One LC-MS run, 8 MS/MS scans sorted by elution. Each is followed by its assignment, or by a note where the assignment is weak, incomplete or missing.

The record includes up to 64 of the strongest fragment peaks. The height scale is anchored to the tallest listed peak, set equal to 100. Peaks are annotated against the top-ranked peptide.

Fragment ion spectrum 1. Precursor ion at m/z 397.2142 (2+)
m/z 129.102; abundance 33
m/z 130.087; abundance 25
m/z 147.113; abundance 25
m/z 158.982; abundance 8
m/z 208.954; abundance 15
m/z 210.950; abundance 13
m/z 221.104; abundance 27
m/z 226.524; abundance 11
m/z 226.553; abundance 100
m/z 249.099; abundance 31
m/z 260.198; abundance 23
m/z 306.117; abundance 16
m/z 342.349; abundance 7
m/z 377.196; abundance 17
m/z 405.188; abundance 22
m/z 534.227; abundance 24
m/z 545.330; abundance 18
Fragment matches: 147.113 y_1, 260.198 y_2, 545.330 y_5, 249.099 b_2, 306.117 b_3, 405.188 b_4, 534.227 b_5, 129.102 y_1-H2O, 130.087 y_1-NH3, 221.104 a_2, 377.196 a_4
Ranking: {"[Gln->pyro-Glu]-QHGVELK": "very strong"}
PTMs: cyclisation to pyroglutamate on the N-terminus
Calculated mass: 792.4130 Da
Protein match: Pyruvate, phosphate dikinase (SAMN02745226_00613, A0A1M7S7Q3)

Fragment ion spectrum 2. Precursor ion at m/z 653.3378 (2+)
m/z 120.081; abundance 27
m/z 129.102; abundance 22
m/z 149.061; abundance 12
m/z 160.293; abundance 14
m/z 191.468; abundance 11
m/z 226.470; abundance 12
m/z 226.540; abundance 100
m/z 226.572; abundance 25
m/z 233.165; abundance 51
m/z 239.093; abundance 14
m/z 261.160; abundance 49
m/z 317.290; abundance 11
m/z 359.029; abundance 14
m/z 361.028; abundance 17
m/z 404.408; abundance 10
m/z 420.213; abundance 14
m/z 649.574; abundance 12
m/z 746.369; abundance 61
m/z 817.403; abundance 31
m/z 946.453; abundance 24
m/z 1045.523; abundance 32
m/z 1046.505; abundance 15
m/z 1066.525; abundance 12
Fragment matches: 420.213 y_4, 746.369 y_7, 817.403 y_8, 946.453 y_9, 1045.523 y_10, 261.160 b_2, 129.102 y_1-H2O, 233.165 a_2, 120.081 immonium F
Ranking: {"LFVEAPTQTGDK": "strong"}
PTMs: none
Calculated mass: 1304.6612 Da
Protein match: Endo-beta-N-acetylglucosaminidase D (SAMN02745226_01500, A0A1M7T3B2)

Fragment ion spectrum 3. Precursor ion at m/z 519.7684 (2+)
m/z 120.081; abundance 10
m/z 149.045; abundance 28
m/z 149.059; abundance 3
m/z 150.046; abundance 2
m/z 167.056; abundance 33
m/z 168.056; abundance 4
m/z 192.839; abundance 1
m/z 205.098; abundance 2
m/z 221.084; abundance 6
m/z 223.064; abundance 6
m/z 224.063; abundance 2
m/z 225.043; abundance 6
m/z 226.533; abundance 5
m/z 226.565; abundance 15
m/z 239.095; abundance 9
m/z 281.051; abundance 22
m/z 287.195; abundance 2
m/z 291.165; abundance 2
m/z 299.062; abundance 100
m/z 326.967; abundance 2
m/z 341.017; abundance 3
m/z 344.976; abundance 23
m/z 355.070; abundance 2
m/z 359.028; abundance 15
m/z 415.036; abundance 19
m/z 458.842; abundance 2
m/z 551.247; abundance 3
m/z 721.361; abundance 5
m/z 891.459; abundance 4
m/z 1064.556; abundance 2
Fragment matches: 291.165 y_3, 551.247 y_5, 721.361 y_7, 891.459 y_9, 205.098 b_2, 120.081 immonium F
Ranking: {"FGIAVMEGSK": "strong"}
PTMs: none
Calculated mass: 1037.5216 Da
Protein match: Glucose-1-phosphate thymidylyltransferase (SAMN02745226_01612, A0A1M7T6P6)

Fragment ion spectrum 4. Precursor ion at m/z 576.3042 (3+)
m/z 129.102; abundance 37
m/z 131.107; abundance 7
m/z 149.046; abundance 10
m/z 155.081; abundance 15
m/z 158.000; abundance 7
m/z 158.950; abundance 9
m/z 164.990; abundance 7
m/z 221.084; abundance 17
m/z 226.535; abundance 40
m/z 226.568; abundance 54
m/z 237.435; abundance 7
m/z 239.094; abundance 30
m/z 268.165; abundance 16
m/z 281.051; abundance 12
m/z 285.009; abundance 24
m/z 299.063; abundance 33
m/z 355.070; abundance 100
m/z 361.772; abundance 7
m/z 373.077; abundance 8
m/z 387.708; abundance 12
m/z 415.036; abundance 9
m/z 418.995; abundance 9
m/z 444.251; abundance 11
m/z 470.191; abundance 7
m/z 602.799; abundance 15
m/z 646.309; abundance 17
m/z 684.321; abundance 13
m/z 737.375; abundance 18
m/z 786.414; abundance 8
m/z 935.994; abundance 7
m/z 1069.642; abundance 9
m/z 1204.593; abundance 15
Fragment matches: 646.309 y_5, 387.708 y_6++, 444.251 y_7++, 1204.593 y_10, 602.799 y_10++, 737.375 y_13++, 129.102 a_2, 268.165 internal PGL
Ranking: {"GVPGLVSDDLKNDELR": "strong"}
PTMs: none
Calculated mass: 1725.8897 Da
Protein match: Carbohydrate ABC transporter substrate-binding protein, CUT1 family (SAMN02745226_02043, A0A1M7TIH5)

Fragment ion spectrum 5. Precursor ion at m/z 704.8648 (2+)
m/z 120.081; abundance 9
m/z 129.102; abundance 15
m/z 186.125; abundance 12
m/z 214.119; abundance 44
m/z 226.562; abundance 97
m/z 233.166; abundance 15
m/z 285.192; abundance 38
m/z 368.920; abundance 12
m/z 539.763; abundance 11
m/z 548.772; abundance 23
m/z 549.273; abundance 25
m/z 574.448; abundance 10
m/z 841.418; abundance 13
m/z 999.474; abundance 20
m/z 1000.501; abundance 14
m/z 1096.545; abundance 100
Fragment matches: 841.418 y_7, 999.474 y_9, 1096.545 y_10, 548.772 y_10++, 214.119 b_3, 539.763 y_10-H2O++, 129.102 a_2, 186.125 a_3, 120.081 immonium F, 549.273 y_10++ isotope
Ranking: {"VGGVPGTSYFTAPR": "strong"}
PTMs: none
Calculated mass: 1407.7147 Da
Protein match: Ig-like domain-containing protein (SAMN02745226_01889, A0A1M7TDV6)

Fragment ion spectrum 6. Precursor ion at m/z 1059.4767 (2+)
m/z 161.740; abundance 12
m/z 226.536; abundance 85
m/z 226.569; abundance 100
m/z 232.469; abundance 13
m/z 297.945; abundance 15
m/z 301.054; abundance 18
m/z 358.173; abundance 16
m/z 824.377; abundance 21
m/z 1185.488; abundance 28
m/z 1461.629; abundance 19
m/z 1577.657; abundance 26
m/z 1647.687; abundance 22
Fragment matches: 824.377 y_7, 1185.488 y_10, 1461.629 y_12, 1647.687 y_14, 358.173 b_4
Ranking: {"ATQGLADYINSC[Carbamidomethyl]GEEYAQK": "strong"}
PTMs: carbamidomethylation on C12
Calculated mass: 2116.9371 Da
Protein match: Phosphoglucomutase (SAMN02745226_01092, A0A1M7SMK2)

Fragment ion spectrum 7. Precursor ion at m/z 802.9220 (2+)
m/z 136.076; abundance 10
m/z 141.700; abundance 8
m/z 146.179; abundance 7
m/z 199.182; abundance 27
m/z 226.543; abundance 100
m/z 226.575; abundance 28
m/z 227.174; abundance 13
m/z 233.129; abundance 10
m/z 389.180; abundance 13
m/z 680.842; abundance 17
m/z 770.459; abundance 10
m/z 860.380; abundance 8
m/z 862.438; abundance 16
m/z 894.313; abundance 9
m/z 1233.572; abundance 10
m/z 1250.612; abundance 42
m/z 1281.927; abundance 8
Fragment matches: 862.438 y_7, 1250.612 y_10, 227.174 b_2, 1233.572 y_10-NH3, 680.842 y_11-H2O++, 199.182 a_2, 389.180 internal QPY, 136.076 immonium Y
Ranking: {"LLQPYQVNEELMK": "strong"}
PTMs: none
Calculated mass: 1603.8280 Da
Protein match: Ornithine carbamoyltransferase (SAMN02745226_01553, A0A1M7T590)

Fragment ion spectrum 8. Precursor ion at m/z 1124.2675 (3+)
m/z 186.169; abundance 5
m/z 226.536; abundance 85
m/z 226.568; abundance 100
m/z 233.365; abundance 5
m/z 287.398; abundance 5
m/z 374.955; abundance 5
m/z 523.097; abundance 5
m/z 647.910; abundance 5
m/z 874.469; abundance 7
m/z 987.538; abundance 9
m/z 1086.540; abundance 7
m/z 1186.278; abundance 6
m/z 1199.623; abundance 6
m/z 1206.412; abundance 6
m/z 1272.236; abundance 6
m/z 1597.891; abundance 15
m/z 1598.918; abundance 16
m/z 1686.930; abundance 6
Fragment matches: 874.469 y_8, 1597.891 y_15, 1086.540 b_10, 1199.623 b_11
Ranking: {"VIADKDDETVLGMSIVSPVATELIMEGVIAVR": "weak"}

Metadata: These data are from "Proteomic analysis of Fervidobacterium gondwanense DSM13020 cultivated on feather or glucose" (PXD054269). Organism(s): Fervidobacterium gondwanense DSM 13020. Sample details: strain: DSM 13020; genome: CP126501. The proteins were cleaved with trypsin. Instrument | Orbitrap Exploris 480.